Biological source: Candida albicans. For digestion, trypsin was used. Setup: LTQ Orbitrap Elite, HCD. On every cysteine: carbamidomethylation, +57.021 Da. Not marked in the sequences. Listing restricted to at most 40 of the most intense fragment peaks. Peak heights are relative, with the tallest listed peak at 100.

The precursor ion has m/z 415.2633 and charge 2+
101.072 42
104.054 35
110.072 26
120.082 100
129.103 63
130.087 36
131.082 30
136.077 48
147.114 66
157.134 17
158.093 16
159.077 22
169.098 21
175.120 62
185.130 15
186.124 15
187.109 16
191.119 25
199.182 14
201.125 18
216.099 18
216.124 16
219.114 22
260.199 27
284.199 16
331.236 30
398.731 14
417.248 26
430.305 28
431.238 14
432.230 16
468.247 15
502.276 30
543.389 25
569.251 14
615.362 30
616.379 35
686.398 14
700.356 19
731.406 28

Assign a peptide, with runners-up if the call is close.
- ASQIVALK, 99%

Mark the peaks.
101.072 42 immonium Q
104.054 35 ?
110.072 26 ?
120.082 100 ?
129.103 63 y1-H2O
130.087 36 y1-NH3
131.082 30 a2
136.077 48 ?
147.114 66 y1
157.134 17 ?
158.093 16 ?
159.077 22 b2
169.098 21 ?
175.120 62 ?
185.130 15 ?
186.124 15 ?
187.109 16 ?
191.119 25 ?
199.182 14 ?
201.125 18 ?
216.099 18 ?
216.124 16 ?
219.114 22 ?
260.199 27 y2
284.199 16 int IVA
331.236 30 y3
398.731 14 ?
417.248 26 ?
430.305 28 y4
431.238 14 ?
432.230 16 ?
468.247 15 ?
502.276 30 ?
543.389 25 y5
569.251 14 ?
615.362 30 ?
616.379 35 ?
686.398 14 ?
700.356 19 ?
731.406 28 ?

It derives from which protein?
L-type lectin-like domain-containing protein (CAALFM_C207810WA, Q5A2K5), residues 57 to 64.

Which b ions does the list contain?
b2.

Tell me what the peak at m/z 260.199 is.
The ion observed at m/z 260.199 is y2. It represents the last 2 residues (LK), charge 1+.